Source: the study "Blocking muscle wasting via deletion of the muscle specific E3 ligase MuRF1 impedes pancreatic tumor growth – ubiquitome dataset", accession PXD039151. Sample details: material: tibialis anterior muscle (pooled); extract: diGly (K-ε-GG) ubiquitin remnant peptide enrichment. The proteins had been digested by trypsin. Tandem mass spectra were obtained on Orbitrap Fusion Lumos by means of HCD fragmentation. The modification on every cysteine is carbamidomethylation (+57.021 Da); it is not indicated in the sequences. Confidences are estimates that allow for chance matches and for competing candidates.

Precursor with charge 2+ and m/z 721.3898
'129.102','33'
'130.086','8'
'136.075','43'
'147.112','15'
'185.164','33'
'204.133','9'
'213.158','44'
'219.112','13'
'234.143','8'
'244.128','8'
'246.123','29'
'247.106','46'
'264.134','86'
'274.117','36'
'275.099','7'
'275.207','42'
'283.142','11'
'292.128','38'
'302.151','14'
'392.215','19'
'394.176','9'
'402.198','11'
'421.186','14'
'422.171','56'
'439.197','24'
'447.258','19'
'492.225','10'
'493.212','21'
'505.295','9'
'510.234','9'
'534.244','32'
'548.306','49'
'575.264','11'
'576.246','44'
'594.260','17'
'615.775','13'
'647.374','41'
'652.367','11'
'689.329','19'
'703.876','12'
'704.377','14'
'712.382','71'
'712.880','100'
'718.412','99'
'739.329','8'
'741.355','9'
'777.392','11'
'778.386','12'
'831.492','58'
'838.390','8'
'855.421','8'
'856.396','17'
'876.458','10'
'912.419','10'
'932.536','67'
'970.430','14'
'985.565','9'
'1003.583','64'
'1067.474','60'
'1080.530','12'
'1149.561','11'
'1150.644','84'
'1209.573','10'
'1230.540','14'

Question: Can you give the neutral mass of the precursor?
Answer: 1440.765 Da, i.e. (m/z − 1.00728) × 2.

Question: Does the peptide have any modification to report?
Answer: No reportable modification.

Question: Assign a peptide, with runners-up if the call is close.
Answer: QYFATIAVTGDKK
Certainty: very high

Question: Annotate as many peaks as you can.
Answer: y1-18 (129.102), y1-17 (130.086), imm Y (136.075), y1 (147.112), int FA (219.112), int DK (244.128), a2 (264.134), b2-18 (274.117), b2-17 (275.099), y2 (275.207), b2 (292.128), int TGDK (402.198), b3-18 (421.186), b3-17 (422.171), b3 (439.197), y4 (447.258), b4-18 (492.225), b4-17 (493.212), b4 (510.234), y5 (548.306), b5-17 (594.260), y6 (647.374), precursor-18^2 (712.382), precursor-17^2 (712.880), y7 (718.412), b7-18 (777.392), b7-17 (778.386), y8 (831.492), b8-18 (876.458), y9 (932.536), y10-18 (985.565), y10 (1003.583), b11-18 (1149.561), y11 (1150.644)